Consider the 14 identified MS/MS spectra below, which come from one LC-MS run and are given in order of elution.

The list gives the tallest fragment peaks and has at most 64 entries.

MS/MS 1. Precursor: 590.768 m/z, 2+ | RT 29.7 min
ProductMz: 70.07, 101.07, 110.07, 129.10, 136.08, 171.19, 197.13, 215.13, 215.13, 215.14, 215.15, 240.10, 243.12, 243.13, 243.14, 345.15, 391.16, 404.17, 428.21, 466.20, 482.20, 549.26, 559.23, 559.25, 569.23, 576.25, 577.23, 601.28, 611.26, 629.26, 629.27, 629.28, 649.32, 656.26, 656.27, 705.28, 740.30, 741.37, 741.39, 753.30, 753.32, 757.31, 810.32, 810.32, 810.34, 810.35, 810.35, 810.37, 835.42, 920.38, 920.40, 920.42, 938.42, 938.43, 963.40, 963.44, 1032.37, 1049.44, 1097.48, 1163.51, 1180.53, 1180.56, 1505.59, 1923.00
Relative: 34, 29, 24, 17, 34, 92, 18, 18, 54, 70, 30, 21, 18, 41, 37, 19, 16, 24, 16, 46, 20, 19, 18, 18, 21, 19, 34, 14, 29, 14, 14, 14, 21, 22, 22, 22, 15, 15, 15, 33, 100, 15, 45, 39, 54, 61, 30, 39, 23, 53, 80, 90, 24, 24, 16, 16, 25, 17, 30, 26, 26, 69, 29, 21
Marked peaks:
345.15: y2
482.20: y3
569.23: y4
656.27: y5
753.32: y6
810.35: y7
243.14: b2
428.21: b4
920.40: y8-H2O
1049.44: y9-H2O
215.14: a2
1180.53: p
70.07: immonium P
101.07: immonium Q
110.07: immonium H
136.08: immonium Y
Putative IDs:
1) LEQGPSSHYY, high, 99%
Backbone bonds with an ion: 7 of 9
Protein match: Ninjurin-2 (NINJ2, Q9NZG7)

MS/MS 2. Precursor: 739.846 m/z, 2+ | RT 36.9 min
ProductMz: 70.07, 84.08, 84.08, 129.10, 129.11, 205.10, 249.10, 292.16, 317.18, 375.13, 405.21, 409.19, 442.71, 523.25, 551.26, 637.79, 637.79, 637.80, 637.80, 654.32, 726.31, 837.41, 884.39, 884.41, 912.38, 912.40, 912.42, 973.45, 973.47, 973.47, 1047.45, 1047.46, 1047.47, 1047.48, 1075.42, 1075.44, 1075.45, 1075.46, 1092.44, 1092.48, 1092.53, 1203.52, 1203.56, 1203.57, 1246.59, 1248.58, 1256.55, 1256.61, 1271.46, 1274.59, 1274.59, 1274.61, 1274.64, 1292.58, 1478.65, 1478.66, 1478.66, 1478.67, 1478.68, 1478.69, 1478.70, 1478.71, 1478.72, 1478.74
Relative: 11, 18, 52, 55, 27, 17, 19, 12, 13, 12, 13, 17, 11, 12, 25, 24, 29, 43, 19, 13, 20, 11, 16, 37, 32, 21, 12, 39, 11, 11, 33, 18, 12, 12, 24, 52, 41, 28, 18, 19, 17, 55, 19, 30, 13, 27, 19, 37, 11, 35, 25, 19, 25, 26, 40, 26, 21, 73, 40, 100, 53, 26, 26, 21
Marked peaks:
205.10: y1
1248.58: y9
726.31: b6
912.40: b7
1075.46: b8
1203.56: b9
1274.59: b10
637.80: b10 2+
884.41: a7
1047.47: a8
1246.59: a10
1478.68: p
84.08: immonium K-NH3
Putative IDs:
1) TEHDRSWYKAW, fairly high, 90%
Backbone bonds with an ion: 6 of 10
Protein match: Serine/threonine-protein kinase mTOR (MTOR, P42345)

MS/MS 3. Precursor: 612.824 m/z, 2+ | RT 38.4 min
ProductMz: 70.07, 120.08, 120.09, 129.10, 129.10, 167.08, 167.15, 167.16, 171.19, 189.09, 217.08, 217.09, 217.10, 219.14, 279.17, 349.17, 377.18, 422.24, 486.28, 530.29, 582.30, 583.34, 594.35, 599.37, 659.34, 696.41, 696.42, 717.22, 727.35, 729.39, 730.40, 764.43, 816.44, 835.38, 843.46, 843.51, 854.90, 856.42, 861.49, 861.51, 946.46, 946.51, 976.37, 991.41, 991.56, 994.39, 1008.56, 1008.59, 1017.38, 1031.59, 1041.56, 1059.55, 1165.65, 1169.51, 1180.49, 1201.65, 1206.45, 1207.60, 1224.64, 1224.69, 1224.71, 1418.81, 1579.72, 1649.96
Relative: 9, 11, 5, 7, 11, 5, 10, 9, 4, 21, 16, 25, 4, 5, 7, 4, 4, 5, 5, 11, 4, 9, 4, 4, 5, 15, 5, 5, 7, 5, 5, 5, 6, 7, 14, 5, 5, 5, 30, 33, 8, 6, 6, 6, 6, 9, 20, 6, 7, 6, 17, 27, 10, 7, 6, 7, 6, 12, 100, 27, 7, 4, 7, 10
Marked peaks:
279.17: y2
764.43: y6
861.49: y7
1008.56: y8
217.09: b2
946.46: b8
1059.55: b9
422.24: y7-H2O 2+
1041.56: b9-H2O
189.09: a2
696.41: internal PSRNKL
70.07: immonium P
120.08: immonium F
Putative IDs:
1) SEFPSRNKLF, high, 99%
Backbone bonds with an ion: 5 of 9
Protein match: DnaJ homolog subfamily C member 21 (DNAJC21, Q5F1R6)

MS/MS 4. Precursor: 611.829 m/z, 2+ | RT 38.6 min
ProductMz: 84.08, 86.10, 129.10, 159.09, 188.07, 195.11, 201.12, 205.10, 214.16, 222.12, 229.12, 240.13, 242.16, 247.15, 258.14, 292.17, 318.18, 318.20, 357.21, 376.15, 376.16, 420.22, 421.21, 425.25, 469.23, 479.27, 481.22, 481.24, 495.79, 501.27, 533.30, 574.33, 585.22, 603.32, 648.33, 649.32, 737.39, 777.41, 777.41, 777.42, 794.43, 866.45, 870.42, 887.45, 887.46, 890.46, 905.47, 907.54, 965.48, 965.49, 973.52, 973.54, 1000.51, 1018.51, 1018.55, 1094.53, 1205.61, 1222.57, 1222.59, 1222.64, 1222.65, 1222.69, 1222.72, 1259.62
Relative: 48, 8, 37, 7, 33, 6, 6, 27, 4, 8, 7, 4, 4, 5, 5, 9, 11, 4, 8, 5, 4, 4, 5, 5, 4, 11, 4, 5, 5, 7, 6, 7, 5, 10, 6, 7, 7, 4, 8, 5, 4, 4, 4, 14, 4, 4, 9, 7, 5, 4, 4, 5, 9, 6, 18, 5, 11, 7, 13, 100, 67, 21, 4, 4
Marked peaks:
205.10: y1
318.18: y2
574.33: y4
737.39: y5
866.45: y6
1094.53: y8
258.14: b2
357.21: b3
649.32: b5
777.41: b6
905.47: b7
1018.55: b8
469.23: b4-NH3
887.46: b7-H2O
501.27: b8-NH3 2+
603.32: p-NH3 2+
1222.65: p
421.21: internal EYK
533.30: internal YKQL
86.10: immonium L/I
159.09: immonium W
Putative IDs:
1) KEVEYKQLW, high, 99%
Backbone bonds with an ion: 8 of 8
Protein match: SEC23-interacting protein (SEC23IP, Q9Y6Y8)

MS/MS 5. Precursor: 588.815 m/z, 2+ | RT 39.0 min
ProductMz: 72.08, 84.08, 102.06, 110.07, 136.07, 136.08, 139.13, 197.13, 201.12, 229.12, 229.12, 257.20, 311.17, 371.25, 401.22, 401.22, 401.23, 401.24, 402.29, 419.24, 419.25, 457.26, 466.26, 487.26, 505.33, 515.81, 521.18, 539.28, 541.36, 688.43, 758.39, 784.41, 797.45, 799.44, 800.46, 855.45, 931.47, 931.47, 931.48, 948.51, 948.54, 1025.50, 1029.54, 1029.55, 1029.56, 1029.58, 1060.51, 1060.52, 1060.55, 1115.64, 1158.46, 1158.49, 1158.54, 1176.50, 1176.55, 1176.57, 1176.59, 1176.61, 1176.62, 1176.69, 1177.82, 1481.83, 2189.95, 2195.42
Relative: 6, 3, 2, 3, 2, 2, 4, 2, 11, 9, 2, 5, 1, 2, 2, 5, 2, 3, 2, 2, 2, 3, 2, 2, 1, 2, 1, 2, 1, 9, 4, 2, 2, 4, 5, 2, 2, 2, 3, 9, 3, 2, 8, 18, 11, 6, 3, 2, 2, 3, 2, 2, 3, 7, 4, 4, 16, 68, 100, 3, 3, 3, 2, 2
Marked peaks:
419.24: y3
688.43: y5
948.51: y7
539.28: y8 2+
229.12: b2
758.39: b6
855.45: b7
401.23: y3-H2O
799.44: y6-H2O
931.48: y7-NH3
1060.52: y8-NH3
201.12: a2
1176.62: p
72.08: immonium V
Putative IDs:
1) VEMEIRPRF, high, 99%
Backbone bonds with an ion: 5 of 8
Protein match: Dolichyl-diphosphooligosaccharide--protein glycosyltransferase subunit 1 (RPN1, P04843)

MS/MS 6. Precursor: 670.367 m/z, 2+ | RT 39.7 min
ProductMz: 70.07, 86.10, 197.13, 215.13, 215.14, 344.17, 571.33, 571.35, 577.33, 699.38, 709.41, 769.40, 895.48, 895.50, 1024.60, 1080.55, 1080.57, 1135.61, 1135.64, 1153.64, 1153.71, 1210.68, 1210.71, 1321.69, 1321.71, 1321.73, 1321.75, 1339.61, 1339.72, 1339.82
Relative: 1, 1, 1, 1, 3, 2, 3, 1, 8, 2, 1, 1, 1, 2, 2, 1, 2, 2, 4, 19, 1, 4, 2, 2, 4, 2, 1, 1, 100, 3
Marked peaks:
571.33: y4
699.38: y5
1210.68: y10
769.40: b7
1135.64: b10
344.17: y2-NH3
895.50: y7-NH3
1080.57: y9-NH3
215.14: a2
1339.72: p
Putative IDs:
1) ELGQGRQPLRW, fairly high, 90%
Backbone bonds with an ion: 4 of 10
Protein match: Mitochondrial ribosome-associated GTPase 2 (MTG2, Q9H4K7)

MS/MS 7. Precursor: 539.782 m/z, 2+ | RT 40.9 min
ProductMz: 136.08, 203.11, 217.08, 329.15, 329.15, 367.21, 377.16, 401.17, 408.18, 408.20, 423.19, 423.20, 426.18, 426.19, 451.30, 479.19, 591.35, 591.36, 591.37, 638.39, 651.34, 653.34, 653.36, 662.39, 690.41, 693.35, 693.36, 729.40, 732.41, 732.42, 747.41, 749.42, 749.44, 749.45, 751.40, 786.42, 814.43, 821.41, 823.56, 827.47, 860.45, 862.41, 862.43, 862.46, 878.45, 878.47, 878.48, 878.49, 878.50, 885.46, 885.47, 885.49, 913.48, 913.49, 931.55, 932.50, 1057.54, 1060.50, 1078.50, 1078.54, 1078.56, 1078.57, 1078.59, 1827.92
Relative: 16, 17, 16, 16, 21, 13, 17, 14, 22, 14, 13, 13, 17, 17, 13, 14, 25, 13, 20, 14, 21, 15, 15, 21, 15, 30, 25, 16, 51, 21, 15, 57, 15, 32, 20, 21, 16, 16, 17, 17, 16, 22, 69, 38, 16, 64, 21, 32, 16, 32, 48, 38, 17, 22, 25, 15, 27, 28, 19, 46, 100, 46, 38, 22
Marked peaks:
591.36: y5
662.39: y6
749.44: y7
878.48: y8
913.48: b9
732.41: y7-NH3
1078.56: p
Putative IDs:
1) AEESAIRVGF, fairly high, 90%
Backbone bonds with an ion: 5 of 9
Protein match: Protein transport protein Sec24C (SEC24C, P53992)

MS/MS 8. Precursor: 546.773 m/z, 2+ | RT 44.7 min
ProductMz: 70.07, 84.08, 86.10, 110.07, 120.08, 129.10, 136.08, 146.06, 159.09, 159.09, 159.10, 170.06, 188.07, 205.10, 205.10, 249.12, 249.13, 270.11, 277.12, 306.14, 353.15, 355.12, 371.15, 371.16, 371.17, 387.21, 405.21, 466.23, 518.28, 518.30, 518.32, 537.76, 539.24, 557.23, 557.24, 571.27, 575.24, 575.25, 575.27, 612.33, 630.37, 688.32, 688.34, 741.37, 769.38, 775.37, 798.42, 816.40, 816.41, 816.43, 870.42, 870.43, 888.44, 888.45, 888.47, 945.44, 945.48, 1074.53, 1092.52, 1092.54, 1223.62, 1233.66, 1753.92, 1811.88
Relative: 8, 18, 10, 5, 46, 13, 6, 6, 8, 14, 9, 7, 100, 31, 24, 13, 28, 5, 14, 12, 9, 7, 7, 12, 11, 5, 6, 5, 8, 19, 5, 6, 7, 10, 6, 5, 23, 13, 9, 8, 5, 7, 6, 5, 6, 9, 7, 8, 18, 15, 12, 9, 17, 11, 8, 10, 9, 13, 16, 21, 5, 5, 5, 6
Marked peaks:
205.10: y1
306.14: y2
575.24: y5
688.34: y6
816.43: y7
945.48: y8
277.12: b2
405.21: b3
518.30: b4
888.45: b8
557.23: y5-H2O
798.42: y7-H2O
387.21: b3-H2O
769.38: b7-H2O
870.43: b8-H2O
249.13: a2
537.76: p-H2O 2+
1092.54: p
270.11: internal PDG
371.16: internal PDGT
70.07: immonium P
86.10: immonium L/I
120.08: immonium F
159.09: immonium W
Putative IDs:
1) FEKLPDGTW, high, 99%
Backbone bonds with an ion: 6 of 8
Protein match: Dual specificity tyrosine-phosphorylation-regulated kinase 1A (DYRK1A, Q13627)

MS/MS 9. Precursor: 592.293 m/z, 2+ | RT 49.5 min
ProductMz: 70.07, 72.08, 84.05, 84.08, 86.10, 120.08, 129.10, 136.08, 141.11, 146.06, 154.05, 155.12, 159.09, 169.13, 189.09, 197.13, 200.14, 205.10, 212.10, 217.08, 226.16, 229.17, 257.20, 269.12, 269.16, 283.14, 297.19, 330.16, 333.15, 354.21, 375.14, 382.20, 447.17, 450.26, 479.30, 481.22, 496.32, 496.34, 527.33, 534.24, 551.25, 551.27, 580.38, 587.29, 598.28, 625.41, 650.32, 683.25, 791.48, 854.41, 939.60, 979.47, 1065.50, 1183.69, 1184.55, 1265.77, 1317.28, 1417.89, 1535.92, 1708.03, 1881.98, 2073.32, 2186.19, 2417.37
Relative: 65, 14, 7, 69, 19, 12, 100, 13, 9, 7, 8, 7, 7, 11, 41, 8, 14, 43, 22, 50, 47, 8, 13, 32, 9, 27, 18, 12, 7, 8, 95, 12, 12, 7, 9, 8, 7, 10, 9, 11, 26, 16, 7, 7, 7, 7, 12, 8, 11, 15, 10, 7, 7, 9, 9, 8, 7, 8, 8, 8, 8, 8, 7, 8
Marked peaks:
205.10: y1
854.41: y8
217.08: b2
330.16: b3
598.28: b6
979.47: b10
189.09: a2
72.08: immonium V
86.10: immonium L/I
159.09: immonium W
Putative IDs:
1) SELPGNPNAVW, fairly high, 90%
Backbone bonds with an ion: 4 of 10
Protein match: Splicing factor 3B subunit 3 (SF3B3, Q15393)

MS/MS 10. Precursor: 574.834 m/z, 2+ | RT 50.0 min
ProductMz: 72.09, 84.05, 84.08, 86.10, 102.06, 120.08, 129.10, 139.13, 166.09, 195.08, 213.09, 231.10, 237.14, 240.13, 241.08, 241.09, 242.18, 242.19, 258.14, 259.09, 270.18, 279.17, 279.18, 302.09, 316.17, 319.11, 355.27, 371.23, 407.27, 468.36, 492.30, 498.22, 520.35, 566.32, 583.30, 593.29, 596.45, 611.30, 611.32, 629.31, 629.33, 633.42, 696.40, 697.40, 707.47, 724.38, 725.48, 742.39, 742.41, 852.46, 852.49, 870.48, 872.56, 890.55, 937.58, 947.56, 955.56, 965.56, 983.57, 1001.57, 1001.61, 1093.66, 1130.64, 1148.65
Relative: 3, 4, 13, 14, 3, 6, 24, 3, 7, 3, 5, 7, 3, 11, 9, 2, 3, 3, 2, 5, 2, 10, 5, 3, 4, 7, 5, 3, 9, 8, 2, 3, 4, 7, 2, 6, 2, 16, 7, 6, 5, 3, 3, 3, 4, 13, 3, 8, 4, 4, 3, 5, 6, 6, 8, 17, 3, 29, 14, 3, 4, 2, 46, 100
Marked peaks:
166.09: y1
279.17: y2
407.27: y3
520.35: y4
633.42: y5
890.55: y7
259.09: b2
629.31: b5
742.39: b6
870.48: b7
983.57: b8
872.56: y7-H2O
1001.61: y8-H2O
241.08: b2-H2O
498.22: b4-H2O
611.30: b5-H2O
724.38: b6-H2O
852.49: b7-H2O
965.56: b8-H2O
231.10: a2
566.32: p-NH3 2+
1148.65: p
355.27: internal KLL
371.23: internal EKL
120.08: immonium F
Putative IDs:
1) EEEKLLKLF, high, 99%
Backbone bonds with an ion: 6 of 8
Protein match: GRB10-interacting GYF protein 2 (GIGYF2, Q6Y7W6)

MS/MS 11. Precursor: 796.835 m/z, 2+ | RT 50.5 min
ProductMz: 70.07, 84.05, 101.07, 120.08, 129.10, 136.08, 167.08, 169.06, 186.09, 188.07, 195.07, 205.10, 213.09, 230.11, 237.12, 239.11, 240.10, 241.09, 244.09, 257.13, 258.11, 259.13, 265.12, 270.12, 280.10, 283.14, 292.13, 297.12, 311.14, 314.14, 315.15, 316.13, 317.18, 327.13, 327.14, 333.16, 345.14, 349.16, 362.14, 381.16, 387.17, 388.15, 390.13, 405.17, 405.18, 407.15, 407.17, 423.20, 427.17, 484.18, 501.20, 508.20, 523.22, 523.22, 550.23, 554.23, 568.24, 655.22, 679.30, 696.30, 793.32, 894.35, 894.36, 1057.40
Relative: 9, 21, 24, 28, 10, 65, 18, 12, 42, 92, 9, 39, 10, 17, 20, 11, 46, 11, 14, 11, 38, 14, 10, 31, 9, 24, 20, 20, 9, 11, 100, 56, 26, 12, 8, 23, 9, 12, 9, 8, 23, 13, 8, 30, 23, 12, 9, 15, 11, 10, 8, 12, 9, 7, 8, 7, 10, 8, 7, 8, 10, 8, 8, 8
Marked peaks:
205.10: y1
333.16: y2
258.11: b2
405.17: b3
568.24: b4
696.30: b5
315.15: y2-H2O
316.13: y2-NH3
501.20: y4-NH3
240.10: b2-H2O
241.09: b2-NH3
387.17: b3-H2O
388.15: b3-NH3
550.23: b4-H2O
793.32: b6-H2O
894.36: b7-H2O
230.11: a2
345.14: internal QDT
554.23: internal FYQD
136.08: immonium Y
Putative IDs:
1) QEFYQDTYGQQW, high, 98%
Backbone bonds with an ion: 6 of 11
Protein match: Heterogeneous nuclear ribonucleoprotein R (HNRNPR, O43390)

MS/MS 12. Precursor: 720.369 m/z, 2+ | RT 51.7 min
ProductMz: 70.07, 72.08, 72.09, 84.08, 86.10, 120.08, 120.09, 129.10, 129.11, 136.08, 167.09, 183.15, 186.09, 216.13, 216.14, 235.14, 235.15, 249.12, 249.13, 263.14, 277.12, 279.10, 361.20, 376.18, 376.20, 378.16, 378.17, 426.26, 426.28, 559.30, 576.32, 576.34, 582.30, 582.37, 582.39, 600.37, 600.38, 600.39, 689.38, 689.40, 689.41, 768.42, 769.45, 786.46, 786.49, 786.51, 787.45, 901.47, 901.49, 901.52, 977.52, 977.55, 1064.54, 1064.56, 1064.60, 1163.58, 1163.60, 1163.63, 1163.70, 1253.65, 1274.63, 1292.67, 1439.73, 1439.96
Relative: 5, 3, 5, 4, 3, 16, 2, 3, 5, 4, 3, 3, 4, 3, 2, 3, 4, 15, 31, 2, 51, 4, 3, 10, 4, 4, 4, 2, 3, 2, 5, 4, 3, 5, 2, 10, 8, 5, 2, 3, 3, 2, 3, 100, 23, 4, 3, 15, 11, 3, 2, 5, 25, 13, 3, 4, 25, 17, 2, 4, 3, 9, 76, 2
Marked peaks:
361.20: y2
576.32: y4
689.41: y5
786.46: y6
901.49: y7
1064.56: y8
1163.63: y9
1292.67: y10
277.12: b2
376.18: b3
559.30: y4-NH3
1274.63: y10-H2O
249.13: a2
1439.73: p
263.14: internal VY
279.10: internal YD
72.08: immonium V
120.08: immonium F
136.08: immonium Y
Putative IDs:
1) FEVYDPLSKRW, high, 99%
Backbone bonds with an ion: 8 of 10
Protein match: Actin-binding protein IPP (IPP, Q9Y573)

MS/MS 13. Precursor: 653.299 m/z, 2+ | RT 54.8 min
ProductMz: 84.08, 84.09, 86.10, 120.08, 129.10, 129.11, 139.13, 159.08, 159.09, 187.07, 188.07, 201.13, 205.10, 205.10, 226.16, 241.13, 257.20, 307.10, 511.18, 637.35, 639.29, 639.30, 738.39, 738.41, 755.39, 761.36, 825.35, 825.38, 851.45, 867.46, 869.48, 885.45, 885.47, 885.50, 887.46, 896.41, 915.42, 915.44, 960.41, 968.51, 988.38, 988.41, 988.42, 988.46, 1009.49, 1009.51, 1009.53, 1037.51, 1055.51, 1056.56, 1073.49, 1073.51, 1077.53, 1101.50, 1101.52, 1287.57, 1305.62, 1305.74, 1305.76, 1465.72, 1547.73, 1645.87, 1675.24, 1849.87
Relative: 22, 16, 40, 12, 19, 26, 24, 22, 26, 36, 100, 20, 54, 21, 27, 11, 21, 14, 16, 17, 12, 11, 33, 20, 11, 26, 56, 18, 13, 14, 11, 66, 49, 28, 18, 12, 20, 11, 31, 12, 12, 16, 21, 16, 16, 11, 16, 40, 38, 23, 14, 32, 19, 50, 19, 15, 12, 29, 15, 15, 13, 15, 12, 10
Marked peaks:
205.10: y1
637.35: y4
738.39: y5
885.47: y6
187.07: b2
825.35: b7
988.42: b8
1101.50: b9
867.46: y6-H2O
1101.52: y8-H2O
761.36: b7-CH4SO
1037.51: b9-CH4SO
1073.51: a9
86.10: immonium L/I
159.09: immonium W
Putative IDs:
1) GESM(ox)FTRYLW, high, 99%
Backbone bonds with an ion: 7 of 9
Protein match: Epididymis-specific alpha-mannosidase (MAN2B2, Q9Y2E5)

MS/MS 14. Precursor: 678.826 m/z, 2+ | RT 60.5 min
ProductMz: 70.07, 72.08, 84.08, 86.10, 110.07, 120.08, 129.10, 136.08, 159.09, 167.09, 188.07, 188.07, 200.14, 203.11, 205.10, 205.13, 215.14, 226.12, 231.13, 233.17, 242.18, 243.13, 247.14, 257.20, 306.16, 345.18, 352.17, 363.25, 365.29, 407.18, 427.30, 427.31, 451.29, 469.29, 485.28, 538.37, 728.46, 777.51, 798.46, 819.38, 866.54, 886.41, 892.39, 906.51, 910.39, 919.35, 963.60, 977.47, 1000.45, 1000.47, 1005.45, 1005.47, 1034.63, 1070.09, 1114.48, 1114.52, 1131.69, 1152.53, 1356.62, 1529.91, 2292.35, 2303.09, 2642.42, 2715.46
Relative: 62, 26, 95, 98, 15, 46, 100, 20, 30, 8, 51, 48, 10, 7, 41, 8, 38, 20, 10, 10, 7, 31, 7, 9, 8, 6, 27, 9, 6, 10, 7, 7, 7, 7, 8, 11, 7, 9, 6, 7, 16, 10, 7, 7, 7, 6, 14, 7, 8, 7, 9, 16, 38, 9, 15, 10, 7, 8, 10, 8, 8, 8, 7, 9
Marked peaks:
205.10: y1
352.17: y2
886.41: y6
1000.47: y7
1114.52: y8
243.13: b2
1005.47: b8
1152.53: b9
215.14: a2
120.08: immonium F
136.08: immonium Y
159.09: immonium W
Putative IDs:
1) IENNKYGWFW, high, 99%
Backbone bonds with an ion: 5 of 9
Protein match: Zinc finger CCCH domain-containing protein 15 (ZC3H15, Q8WU90)

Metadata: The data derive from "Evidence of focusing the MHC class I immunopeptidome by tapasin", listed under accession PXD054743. Sampled organism(s): Homo sapiens. Non-denaturing cell lysis, MHC class I immunoaffinity purification with pan-HLA class I antibody W6/32, acid elution of peptides, fractionation into 9 peptide pools per line; DDA on a SCIEX TripleTOF 5600+. Digestion: none; peptides measured without protease treatment. The instrument was TripleTOF 5600.